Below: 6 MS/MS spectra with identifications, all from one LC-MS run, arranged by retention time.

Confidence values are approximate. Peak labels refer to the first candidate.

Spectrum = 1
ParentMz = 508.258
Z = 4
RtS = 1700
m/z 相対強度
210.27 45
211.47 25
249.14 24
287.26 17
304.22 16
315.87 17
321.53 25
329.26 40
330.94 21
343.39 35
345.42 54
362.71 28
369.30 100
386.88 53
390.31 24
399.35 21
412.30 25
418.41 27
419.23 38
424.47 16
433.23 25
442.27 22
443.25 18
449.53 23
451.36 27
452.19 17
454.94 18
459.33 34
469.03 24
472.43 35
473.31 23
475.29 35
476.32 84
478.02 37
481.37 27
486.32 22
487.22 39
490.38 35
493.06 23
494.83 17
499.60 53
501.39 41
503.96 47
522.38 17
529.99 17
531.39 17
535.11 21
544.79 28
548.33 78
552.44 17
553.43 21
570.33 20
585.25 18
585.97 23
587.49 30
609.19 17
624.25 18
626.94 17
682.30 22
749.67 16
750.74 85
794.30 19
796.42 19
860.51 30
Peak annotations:
  345.42 y3
  459.33 y4
  587.49 y5
  529.99 y9^2
  419.23 b1
  548.33 b2
  343.39 b3^2
  531.39 b2-17
  386.88 b4^2 or y10^3
  503.96 precursor-18^4
Matches: {"[TMTpro]-NEHSTVNGHYQNGIR": "99%"}
Theoretical neutral mass: 2029.0050 Da
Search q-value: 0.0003
Source protein: 2-hydroxyacylsphingosine 1-beta-galactosyltransferase (Ugt8, Q64676)
Protein positions: 510-524

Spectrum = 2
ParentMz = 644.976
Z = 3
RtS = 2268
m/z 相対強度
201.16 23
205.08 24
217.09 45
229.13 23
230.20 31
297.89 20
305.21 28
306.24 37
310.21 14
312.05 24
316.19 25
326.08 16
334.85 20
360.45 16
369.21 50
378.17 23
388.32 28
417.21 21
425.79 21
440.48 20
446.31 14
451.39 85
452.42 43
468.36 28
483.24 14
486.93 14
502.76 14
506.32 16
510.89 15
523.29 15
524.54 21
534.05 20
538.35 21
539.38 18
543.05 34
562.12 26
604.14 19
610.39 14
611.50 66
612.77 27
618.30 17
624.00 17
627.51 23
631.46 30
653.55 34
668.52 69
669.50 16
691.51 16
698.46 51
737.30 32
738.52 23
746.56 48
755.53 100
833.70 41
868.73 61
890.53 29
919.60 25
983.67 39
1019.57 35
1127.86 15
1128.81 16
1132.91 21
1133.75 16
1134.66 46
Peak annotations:
  451.39 y1
  611.50 y2
  306.24 y2^2
  698.46 y3
  468.36 b1
  631.46 b2
  746.56 b3
  890.53 b5
  1019.57 b6
  1134.66 b7
  618.30 b8^2
  440.48 a1
Matches: {"[TMTpro]-YYDSGEDTSC[Carbamidomethyl]K[TMTpro]": "99%"}
Theoretical neutral mass: 1931.9068 Da
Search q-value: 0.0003
Source protein: Myotubularin-related protein 13 (Sbf2, E9PXF8)
Protein positions: 1799-1809

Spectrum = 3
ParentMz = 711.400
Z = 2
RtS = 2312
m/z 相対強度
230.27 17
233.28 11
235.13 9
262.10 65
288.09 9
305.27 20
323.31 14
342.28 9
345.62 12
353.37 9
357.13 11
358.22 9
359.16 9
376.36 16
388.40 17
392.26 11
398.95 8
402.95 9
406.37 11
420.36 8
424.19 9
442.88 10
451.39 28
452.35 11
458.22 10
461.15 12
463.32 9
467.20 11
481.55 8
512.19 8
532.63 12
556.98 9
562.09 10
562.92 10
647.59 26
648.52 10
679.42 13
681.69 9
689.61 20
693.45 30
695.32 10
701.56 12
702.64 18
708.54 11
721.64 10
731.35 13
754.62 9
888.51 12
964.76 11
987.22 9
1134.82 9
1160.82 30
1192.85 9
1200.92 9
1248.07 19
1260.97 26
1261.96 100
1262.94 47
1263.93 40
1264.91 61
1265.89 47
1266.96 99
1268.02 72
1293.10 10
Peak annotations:
  288.09 y2
  359.16 y3
  458.22 y4
  701.56 y6
  406.37 b1
  721.64 b4
  693.45 a4
  342.28 y3-17 or y6-18^2
  702.64 precursor-18^2
Matches: {"[TMTpro]-TVSENEVALR": "90%"}
Theoretical neutral mass: 1420.7846 Da
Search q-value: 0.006
Source protein: Zinc finger CCCH domain-containing protein 3 (Zc3h3, Q8CHP0)
Protein positions: 218-227

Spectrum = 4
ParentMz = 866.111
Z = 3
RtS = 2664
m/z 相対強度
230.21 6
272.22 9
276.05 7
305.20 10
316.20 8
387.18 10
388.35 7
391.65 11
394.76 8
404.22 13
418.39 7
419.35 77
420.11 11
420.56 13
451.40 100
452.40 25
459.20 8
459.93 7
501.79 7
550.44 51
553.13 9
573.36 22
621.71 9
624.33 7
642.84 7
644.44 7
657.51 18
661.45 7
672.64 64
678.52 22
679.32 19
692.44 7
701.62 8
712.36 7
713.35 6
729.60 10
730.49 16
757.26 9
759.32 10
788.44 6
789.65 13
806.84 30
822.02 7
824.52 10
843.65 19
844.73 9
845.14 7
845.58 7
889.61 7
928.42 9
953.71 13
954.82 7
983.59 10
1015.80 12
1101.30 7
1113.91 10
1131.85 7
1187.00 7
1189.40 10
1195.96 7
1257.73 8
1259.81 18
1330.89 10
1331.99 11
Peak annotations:
  451.40 y1
  550.44 y2
  276.05 y2^2
  678.52 y3
  806.84 y4
  404.22 y4^2
  953.71 y5
  1195.96 y7
  419.35 b1
  573.36 b3
  672.64 b4
  729.60 b5
  843.65 b6
  1015.80 b8
  1259.81 b10
  1330.89 b11
  789.65 y4-17
  621.71 b10-18^2
  692.44 b12-18^2
  757.26 b13-18^2
  452.40 y1 isotope
  844.73 b6 isotope
  954.82 y5 isotope
Matches: {"[TMTpro]-NPGVGNGDDEAAELM[Oxidation]QQVK[TMTpro]": "99%"}
Theoretical neutral mass: 2595.3096 Da
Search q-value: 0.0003
Source protein: Microtubule-associated protein RP/EB family member 1 (Mapre1, Q61166)
Protein positions: 183-201

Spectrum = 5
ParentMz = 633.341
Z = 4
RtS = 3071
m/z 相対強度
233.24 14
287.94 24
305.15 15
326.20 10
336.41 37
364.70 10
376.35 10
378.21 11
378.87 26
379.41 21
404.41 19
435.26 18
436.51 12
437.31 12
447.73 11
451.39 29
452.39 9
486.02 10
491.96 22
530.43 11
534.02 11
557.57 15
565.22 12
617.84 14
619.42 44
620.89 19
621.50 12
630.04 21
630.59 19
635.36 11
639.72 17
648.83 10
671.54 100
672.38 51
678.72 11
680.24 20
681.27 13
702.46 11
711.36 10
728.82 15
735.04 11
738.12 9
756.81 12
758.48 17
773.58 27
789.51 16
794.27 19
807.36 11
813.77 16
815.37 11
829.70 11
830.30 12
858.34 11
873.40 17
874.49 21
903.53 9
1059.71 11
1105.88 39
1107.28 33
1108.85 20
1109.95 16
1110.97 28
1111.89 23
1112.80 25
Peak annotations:
  287.94 y4^2
  671.54 y5
  336.41 y5^2
  873.40 y7
  619.42 b3
  378.87 b4^2
  435.26 b5^2
  491.96 b6^2
  630.04 b8^2
  794.27 b11^2
  829.70 b12^2
  672.38 y5 isotope
Matches: {"[TMTpro]-NSLHLLM[Oxidation]ETLNATTPHYVR": "99%"}
Theoretical neutral mass: 2529.3334 Da
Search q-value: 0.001
Source protein: Unconventional myosin-Va (Myo5a, Q99104)
Protein positions: 641-659

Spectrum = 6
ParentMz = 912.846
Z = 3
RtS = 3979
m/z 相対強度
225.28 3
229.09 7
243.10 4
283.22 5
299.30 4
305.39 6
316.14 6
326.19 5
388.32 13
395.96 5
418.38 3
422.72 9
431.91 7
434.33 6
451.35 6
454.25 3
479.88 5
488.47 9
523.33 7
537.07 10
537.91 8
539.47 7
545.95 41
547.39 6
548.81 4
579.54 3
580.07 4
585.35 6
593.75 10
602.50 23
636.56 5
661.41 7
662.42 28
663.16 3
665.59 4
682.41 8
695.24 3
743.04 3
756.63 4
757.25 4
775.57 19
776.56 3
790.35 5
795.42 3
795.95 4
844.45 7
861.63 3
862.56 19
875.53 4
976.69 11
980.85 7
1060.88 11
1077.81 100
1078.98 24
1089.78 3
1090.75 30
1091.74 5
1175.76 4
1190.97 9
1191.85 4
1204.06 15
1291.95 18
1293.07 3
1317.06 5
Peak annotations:
  980.85 y9
  1077.81 y10
  1190.97 y11
  1291.95 y12
  434.33 b1
  547.39 b2
  662.42 b3
  775.57 b4
  388.32 b4^2
  862.56 b5
  976.69 b6
  1090.75 b7
  545.95 b7^2
  1204.06 b8
  602.50 b8^2
  1317.06 b9
  665.59 y6-17
  1060.88 y10-17
  776.56 b4 isotope
  1078.98 y10 isotope
  1091.74 b7 isotope
  1191.85 y11 isotope
  1293.07 y12 isotope
Matches: {"[TMTpro]-ELDLSNNLLETLPANLGLSHLR": "99%"}
Theoretical neutral mass: 2735.5142 Da
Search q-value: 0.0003
Source protein: Leucine-rich repeat and WD repeat-containing protein 1 (LRWD1, Q8BUI3)
Protein positions: 51-72

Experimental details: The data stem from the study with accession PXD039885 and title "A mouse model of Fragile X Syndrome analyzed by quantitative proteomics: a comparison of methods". Sample source (organism): Mus musculus. Sample details: material: cerebellum; tmt mix: wild type and Fmr1 knockout. Proteins were cut into peptides with trypsin. Run on Orbitrap Eclipse, fragmented with HCD. Fragment tolerance: 0.5 m/z.